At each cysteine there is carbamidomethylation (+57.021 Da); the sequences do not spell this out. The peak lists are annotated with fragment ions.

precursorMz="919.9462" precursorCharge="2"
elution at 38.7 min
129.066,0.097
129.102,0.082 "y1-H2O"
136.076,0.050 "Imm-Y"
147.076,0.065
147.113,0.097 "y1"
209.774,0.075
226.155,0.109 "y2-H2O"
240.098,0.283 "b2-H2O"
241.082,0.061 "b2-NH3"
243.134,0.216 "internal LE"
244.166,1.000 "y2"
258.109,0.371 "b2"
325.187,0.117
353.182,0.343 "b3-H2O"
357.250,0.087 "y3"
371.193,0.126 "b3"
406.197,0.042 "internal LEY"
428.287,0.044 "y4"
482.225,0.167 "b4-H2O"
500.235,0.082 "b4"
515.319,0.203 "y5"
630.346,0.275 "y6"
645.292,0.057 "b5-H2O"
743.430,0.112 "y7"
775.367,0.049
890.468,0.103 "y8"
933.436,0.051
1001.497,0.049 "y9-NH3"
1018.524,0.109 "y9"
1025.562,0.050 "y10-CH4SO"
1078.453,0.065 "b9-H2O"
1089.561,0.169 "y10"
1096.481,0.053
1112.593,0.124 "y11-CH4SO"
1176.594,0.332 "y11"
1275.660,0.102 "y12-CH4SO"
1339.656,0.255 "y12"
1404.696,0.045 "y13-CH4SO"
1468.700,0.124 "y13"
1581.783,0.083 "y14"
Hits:
1. EQLEYSAQM[+15.9949]IN[+0.9840]SAIPK - 99%
PTMs: oxidation on M9 and deamidation on N11
Chemical formula: C79H127N19O29S
Calculated monoisotopic mass: 1837.8768 Da
Matched intensity: 91%
Bond coverage: 14 of 15
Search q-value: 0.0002
Protein's organism: Cupriavidus necator
Precursor neutral mass: 1837.878 Da
Residues whose order the peaks leave open: E1-Q2

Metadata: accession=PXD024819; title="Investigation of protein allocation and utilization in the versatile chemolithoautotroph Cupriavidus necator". In terms of species, the sample is from Cupriavidus necator H16. The study asks how the chemolithoautotroph Cupriavidus necator H16 allocates its proteome across growth conditions. Cells were grown in chemostats limited by fructose, formate, succinate or ammonium, with the dilution (growth) rate raised stepwise from 0.05 to 0.25 per hour. Steady-state proteomes were quantified label-free and used to constrain a resource balance analysis model. Experimental condition: strain: H16 (DSM 428); genome: GCA_000009285.2; material: whole cells; setting: chemostat steady state; medium: minimal medium, ammonium limitation (fructose carbon source); dilution rate: 0.25 per hour. Digestion: trypsin. MS instrument: Q Exactive HF | fragmentation: HCD.